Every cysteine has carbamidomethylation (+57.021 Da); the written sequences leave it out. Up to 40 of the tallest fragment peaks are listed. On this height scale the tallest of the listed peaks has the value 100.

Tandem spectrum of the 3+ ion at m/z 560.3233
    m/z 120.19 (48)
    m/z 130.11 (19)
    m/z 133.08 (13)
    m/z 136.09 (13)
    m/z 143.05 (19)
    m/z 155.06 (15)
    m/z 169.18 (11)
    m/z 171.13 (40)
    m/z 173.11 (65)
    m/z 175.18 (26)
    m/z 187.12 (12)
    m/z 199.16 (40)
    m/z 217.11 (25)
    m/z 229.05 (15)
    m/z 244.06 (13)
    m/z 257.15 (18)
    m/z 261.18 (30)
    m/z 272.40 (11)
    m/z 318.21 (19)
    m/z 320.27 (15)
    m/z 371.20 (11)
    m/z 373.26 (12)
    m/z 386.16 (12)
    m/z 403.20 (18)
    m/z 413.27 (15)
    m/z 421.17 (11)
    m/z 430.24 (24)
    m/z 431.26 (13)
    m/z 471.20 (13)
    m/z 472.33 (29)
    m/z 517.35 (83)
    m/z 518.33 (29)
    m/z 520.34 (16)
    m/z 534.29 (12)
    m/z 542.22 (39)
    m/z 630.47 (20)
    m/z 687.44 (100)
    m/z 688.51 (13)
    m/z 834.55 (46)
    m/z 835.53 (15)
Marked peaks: 687.44 -> y7, 517.35 -> y5, 120.19 -> Imm-F, 834.55 -> y8, 199.16 -> b2, 171.13 -> a2, 518.33 -> y5 iso1, 175.18 -> y1, 430.24 -> y4, 630.47 -> y6, 257.15 -> y2-NH3, 413.27 -> b4, 835.53 -> y8 iso1, 688.51 -> y7 iso1, 187.12 -> y3 2+, 373.26 -> y3
Shortlist: {"VVITDFGLFGISGVVR": 0.99}
Calculated mass: 1677.9454 Da | Error: +1.6 ppm | Bonds covered: 9 of 15 | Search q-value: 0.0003 | Source protein: Kinase suppressor of ras 1 (Ksr1, A0A8I6AAT0) | Observed mass: 1677.948 Da

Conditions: Species: Rattus norvegicus. Experimental condition: material: cortical neuron lysate; time: 7 days in vitro; extract: GST-14-3-3 epsilon pull-down. The protease here was trypsin. MS/MS acquired on Orbitrap Fusion. Fragment tolerance: 0.5 m/z.